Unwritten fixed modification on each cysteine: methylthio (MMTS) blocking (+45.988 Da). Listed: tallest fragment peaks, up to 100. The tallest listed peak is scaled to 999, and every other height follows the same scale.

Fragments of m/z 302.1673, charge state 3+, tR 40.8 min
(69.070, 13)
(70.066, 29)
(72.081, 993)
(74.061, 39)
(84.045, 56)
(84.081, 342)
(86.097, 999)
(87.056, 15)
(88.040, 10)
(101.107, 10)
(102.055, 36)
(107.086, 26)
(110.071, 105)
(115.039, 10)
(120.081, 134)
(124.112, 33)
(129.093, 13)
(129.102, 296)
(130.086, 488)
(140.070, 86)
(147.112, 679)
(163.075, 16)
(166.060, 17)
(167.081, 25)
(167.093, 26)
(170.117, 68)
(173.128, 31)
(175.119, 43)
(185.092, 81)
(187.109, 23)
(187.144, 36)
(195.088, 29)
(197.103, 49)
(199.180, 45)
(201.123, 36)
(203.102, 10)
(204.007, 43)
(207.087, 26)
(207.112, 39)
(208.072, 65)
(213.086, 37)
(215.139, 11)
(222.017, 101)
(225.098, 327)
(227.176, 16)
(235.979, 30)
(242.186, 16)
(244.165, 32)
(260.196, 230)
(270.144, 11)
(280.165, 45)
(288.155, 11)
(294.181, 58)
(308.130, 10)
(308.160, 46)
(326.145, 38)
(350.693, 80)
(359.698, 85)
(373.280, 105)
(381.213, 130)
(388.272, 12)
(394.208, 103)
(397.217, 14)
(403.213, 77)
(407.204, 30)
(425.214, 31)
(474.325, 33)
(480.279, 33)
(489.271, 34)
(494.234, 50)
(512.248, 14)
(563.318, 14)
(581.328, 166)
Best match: VSHTVSFK
Conf.: near certain, 99%
Molecular formula: C41H65N11O12 | Error: -1.5 ppm | Explained intensity: 62% | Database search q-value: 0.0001 | Source protein: Glutamine--tRNA ligase (GLN4, P13188) | Organism: Saccharomyces cerevisiae | Neutral mass: 903.480 Da | Order taken from the database: none
Matched peaks: 72.081 imm V, 74.061 y1++, 84.081 imm K-NH3, 101.107 imm K, 110.071 imm H, 120.081 imm F, 129.102 y1-H2O, 130.086 y1-NH3, 147.112 y1, 173.128 TV-CO internal, 187.109 b2, 197.103 SH-CO internal, 201.123 TV internal, 207.087 SH-H2O internal, 225.098 SH internal, 270.144 TVS-H2O internal, 288.155 TVS internal, 294.181 y2, 326.145 SHT internal, 350.693 y6-H2O++, 359.698 y6++, 381.213 y3, 394.208 y7-H2O++, 397.217 a4, 403.213 y7++, 407.204 b4-H2O, 425.214 b4, 480.279 y4, 563.318 y5-H2O, 581.328 y5

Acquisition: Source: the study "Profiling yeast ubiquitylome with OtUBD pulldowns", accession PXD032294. Taxonomy: Saccharomyces cerevisiae. Sample conditions: material: whole cell lysate, affinity pulldown eluate; medium: YPD; time: mid-exponential phase. The digestion used trypsin. The instrument was Q Exactive.